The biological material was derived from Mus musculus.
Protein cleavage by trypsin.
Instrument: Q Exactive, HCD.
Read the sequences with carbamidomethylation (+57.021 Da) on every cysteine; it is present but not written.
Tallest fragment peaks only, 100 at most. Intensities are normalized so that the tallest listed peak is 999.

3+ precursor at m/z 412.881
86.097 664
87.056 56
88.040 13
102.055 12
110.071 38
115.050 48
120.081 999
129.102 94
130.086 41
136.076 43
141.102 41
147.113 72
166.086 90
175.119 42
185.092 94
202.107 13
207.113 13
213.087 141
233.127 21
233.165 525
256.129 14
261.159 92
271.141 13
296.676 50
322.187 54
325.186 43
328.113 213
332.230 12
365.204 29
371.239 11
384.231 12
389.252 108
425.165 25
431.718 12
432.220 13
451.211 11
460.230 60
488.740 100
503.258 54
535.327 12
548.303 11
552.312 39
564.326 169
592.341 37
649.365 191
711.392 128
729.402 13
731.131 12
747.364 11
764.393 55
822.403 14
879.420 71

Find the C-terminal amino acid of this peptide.
Residue: lysine (K).

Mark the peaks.
- y1 +K, 147.113
- y2 +K[GG], 389.252
- y3 +Y, 552.312
- y4 +P, 649.365
- y4(2+), 325.186
- y5 +D, 764.393
- y6 +D, 879.420
- y7(2+) +P, 488.740
- b2 +LF, 261.159
- y1-H2O, 129.102
- y1-NH3, 130.086
- y2-H2O, 371.239
- y5-NH3, 747.364
- a2, 233.165
- internal PD-CO, 185.092
- internal PD, 213.087
- internal PDD, 328.113
- internal PDDP, 425.165
- internal PYK[GG], 503.258
- immonium L/I, 86.097
- immonium D, 88.040
- immonium F, 120.081
- immonium Y, 136.076

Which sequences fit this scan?
LFPDDPYK[GG]K
Reliability: very high, 99%
Close rivals: nothing close